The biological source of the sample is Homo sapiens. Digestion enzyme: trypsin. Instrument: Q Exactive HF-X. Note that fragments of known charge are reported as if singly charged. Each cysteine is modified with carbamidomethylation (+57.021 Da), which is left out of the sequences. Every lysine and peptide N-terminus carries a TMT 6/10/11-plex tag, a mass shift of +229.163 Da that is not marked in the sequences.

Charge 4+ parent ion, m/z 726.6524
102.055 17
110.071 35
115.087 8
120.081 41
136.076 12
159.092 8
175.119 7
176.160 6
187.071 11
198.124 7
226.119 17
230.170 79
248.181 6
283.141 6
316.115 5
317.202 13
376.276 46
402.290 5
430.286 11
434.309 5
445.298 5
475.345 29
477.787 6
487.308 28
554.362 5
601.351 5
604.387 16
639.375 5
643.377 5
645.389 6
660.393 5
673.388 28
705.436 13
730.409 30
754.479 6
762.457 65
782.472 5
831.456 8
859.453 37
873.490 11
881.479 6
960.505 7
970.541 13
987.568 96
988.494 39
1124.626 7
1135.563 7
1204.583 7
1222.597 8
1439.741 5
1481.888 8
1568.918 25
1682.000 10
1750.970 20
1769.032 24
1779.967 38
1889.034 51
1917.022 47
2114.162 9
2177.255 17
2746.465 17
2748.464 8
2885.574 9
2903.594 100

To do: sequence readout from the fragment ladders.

From precursor m/z 726.6524 and charge 4+, the neutral mass comes to 2902.580 Da.

y ladder, read from the C-terminal end, beginning with water plus a proton (19.018):
y1 376.276: +357.258 = K(+229.16)
y2 475.345: +99.069 = V
y3 604.387: +129.042 = E
y4 705.436: +101.049 = T
y5 762.457: +57.021 = G
y7 987.568: +225.111 = tentatively P + Q, order unknown
y8 1124.626: +137.058 = H
y9 1481.888: +357.262 = K(+229.16)
y10 1568.918: +87.030 = S
y11 1682.000: +113.082 = L/I
y12 1769.032: +87.032 = S
Last y ion to whole peptide (MH+): 1134.56 = residues not identified by this step

For the b series, read from the N-terminus and start from a proton (1.007):
b1 317.202: +316.195 = S with the terminal +229.16
b2 430.286: +113.084 = L/I
b3 487.308: +57.022 = G
b4 673.388: +186.080 = W
b5 730.409: +57.021 = G
b6 859.453: +129.044 = E
b7 988.494: +129.041 = E
b8 1135.563: +147.069 = F
b9 1222.597: +87.034 = S
b? 1779.967: +557.370 = residues not identified by this step
b? 1917.022: +137.055 = H

These singly charged ions give only part of the sequence: SLGWGEEFSLSKH[gap 225.111]GTEVK. L = Leu or Ile.

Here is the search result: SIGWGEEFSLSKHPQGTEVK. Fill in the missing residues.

PQ weighs 225.111, for the gap of 225.111.
Peptide mass: 2902.580 Da (calculated).

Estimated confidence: high
Peak annotations: E immonium (102.06), H immonium (110.07), F immonium (120.08), W immonium (159.09), internal GE (187.07), internal PQ-CO (198.12), internal PQ (226.12), cleaved tag (230.17), internal PQG (283.14), internal GEE (316.12), b1 (317.20), y1 (376.28), a2 (402.29), b2 (430.29), internal SK (445.30), y2 (475.35), b3 (487.31), y3 (604.39), y13^3 (639.38), a4 (645.39), b4 (673.39), y4 (705.44), b5 (730.41), y5 (762.46), a6 (831.46), b6 (859.45), y6-NH3 (873.49), b12-H2O^2 (881.48), a7 (960.51), y7-NH3 (970.54), y7 (987.57), b7 (988.49), y8 (1124.63), b8 (1135.56), b9-H2O (1204.58), b9 (1222.60), y9 (1481.89), y10 (1568.92), y11 (1682.00), y12 (1769.03), b12 (1779.97), a13 (1889.03), b13 (1917.02), parent (2903.59)